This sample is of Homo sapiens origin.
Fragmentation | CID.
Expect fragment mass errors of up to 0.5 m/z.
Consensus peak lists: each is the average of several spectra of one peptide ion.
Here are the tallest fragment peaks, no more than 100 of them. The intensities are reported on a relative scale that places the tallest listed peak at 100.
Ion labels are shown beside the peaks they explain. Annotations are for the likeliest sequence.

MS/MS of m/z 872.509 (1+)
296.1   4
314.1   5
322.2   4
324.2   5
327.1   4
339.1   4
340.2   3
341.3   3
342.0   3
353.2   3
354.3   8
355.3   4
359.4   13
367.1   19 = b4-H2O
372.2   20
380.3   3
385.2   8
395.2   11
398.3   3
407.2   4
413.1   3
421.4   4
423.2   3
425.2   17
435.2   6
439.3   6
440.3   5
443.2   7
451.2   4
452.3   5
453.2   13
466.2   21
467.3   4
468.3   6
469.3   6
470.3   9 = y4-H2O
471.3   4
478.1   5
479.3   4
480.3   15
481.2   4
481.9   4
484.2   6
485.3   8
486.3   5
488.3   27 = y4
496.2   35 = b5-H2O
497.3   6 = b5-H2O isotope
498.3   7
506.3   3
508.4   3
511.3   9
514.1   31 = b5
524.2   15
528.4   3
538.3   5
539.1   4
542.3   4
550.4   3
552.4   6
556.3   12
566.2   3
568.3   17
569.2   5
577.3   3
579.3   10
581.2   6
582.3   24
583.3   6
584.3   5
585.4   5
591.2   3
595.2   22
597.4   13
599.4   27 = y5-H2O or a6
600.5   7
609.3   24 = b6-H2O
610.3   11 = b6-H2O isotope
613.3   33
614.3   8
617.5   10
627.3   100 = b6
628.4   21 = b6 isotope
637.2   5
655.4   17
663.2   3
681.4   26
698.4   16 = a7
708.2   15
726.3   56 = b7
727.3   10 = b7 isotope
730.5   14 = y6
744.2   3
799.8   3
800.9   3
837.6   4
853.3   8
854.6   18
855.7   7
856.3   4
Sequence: AALEELVK, probability 99%
Chemical formula: C39H69N9O13; Order not shown by the fragments: L3-E4